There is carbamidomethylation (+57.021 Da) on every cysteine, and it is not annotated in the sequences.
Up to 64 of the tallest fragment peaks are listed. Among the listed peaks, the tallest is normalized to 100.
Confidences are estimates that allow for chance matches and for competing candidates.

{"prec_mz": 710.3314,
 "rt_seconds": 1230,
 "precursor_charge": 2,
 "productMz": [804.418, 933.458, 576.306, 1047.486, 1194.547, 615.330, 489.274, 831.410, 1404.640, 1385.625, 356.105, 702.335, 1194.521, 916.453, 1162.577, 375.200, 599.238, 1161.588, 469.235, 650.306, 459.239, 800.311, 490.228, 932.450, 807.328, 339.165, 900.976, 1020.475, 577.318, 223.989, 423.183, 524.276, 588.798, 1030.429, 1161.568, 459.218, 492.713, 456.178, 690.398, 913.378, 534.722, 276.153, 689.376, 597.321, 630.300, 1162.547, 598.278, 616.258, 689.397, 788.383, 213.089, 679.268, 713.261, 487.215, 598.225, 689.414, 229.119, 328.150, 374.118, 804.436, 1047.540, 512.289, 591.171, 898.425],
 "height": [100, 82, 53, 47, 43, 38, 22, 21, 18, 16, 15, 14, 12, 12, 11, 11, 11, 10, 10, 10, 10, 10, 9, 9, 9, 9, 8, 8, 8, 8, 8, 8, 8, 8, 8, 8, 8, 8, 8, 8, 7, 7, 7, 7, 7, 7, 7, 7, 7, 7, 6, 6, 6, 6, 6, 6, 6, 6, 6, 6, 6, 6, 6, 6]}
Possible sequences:
1. EEDLEDLSNSIR | very high, 99%
Theoretical neutral mass: 1418.6525 Da
Backbone bonds with an ion: 7 of 11
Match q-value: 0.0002
Protein: Chromosome-partitioning protein ParB (parB, P0CAV8)
Observed mass: 1418.648 Da
Fragment annotation: b3-H2O = 356.105; b3 = 374.118; y4 = 489.274; y5 = 576.306; y6 = 689.397; b6-H2O = 713.261; y7 = 804.418; b8-H2O = 913.378; y8 = 933.458; y10 = 1161.568; y10 iso1 = 1162.577

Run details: Sample source (organism): Caulobacter vibrioides. Conditions of this sample: material: whole cells (total protein fraction). Proteins were cut into peptides with trypsin. Instrument = timsTOF Pro.